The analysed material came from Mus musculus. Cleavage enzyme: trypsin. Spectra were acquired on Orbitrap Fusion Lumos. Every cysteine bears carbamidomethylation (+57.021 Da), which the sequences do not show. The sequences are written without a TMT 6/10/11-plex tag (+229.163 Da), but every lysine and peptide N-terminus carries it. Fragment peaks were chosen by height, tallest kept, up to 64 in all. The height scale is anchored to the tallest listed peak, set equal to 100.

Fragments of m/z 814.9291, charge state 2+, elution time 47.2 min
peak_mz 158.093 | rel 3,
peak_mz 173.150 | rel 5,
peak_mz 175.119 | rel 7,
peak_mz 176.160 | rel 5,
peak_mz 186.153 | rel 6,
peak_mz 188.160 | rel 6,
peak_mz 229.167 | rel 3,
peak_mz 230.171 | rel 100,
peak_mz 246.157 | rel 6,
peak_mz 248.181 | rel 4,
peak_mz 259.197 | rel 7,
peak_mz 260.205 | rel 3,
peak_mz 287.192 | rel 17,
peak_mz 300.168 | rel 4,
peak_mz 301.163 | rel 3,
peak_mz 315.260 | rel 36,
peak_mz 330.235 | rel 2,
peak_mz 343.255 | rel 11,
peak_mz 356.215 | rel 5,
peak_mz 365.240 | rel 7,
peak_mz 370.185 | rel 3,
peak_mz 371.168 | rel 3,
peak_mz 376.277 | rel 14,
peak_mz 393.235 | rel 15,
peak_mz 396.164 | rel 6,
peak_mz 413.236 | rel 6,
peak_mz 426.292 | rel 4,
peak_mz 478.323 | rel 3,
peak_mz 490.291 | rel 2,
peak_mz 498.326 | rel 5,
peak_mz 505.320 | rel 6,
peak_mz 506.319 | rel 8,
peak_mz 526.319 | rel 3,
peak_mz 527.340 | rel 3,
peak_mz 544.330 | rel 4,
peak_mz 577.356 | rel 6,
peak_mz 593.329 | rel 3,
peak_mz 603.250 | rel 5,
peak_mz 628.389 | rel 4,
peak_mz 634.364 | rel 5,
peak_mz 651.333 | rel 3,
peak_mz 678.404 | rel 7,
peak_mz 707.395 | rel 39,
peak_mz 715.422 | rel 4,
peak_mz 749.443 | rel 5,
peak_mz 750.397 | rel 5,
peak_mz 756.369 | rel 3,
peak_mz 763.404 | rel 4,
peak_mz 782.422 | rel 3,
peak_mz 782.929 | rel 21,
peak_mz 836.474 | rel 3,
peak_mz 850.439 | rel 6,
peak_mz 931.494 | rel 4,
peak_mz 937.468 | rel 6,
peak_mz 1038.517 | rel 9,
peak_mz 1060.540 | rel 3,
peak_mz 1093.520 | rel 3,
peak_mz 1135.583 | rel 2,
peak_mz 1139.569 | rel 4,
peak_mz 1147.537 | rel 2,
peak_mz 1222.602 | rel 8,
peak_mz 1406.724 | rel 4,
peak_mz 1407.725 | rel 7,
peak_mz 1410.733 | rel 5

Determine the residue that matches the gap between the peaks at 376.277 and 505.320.
gap=129.043; residue=glutamate (E); residue mass=129.043

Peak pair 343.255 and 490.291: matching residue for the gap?
Subtraction gives 147.036, which matches the residue mass of methionine (M) with oxidation (147.035).

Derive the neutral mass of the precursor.
1627.844 Da, found by subtracting 1.00728 from the m/z and multiplying the difference by 2.

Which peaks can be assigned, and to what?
{"tag ion": 230.17, "a1": 315.26, "b1": 343.26, "y1": 376.28, "b2-CH4SO": 426.29, "b2": 490.29, "y2": 505.32, "b3-CH4SO": 527.34, "b4-CH4SO": 628.39, "y3": 634.36, "b5-CH4SO": 715.42, "y4": 763.40, "precursor-CH4SO^2": 782.93, "y5": 850.44, "b7-CH4SO": 931.49, "y6": 937.47, "y7": 1038.52, "b8-CH4SO": 1060.54, "y8": 1139.57, "y9-CH4SO": 1222.60}

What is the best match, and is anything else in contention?
IM(+15.99)TTSSEEEK
Posterior probability: 99%

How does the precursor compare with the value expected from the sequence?
Referenced to the computed m/z of 814.9263, the error is +3.4 ppm.

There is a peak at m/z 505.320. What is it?
The identity of the m/z 505.320 peak is y2: the last 2 residues (EK), charge 1+.

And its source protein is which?
Dystonin (Dst, Q91ZU6), residues 5717 to 5726.